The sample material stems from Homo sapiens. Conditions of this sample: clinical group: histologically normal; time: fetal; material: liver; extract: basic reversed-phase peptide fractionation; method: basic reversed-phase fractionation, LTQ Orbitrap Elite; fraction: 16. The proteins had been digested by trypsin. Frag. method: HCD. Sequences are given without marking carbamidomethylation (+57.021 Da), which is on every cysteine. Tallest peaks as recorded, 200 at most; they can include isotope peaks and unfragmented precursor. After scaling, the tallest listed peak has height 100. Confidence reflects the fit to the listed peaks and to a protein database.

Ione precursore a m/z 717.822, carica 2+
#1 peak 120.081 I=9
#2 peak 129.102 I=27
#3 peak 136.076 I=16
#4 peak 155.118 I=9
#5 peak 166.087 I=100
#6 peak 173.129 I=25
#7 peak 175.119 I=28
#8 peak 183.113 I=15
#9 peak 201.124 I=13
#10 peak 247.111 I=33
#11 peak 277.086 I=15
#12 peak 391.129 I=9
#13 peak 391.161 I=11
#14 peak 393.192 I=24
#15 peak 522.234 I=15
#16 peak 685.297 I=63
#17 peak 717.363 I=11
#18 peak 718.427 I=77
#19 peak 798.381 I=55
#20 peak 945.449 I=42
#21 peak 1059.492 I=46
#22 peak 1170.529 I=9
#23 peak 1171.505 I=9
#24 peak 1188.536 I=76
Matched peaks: y1 175.119 | y3 393.192 | y4 522.234 | y5 685.297 | y6 798.381 | y7 945.449 | y8 1059.492 | y9 1188.536 | b2 247.111 | y9-H2O 1170.529 | y9-NH3 1171.505 | b2-CH4SO 183.113 | int(M[+15.9949]E) 277.086 | int(M[+15.9949]EN) 391.129 | int(ENF) 391.161 | imm. F 120.081 | imm. Y 136.076
Proposed sequence: VM[+15.9949]ENFIYESMR - 99%
Formula: C62H95N15O20S2
Intensity explained: 64%
Bond coverage: 8 of 10
Organism: Homo sapiens
Residues the ladder does not order: V1-M2, S9-M10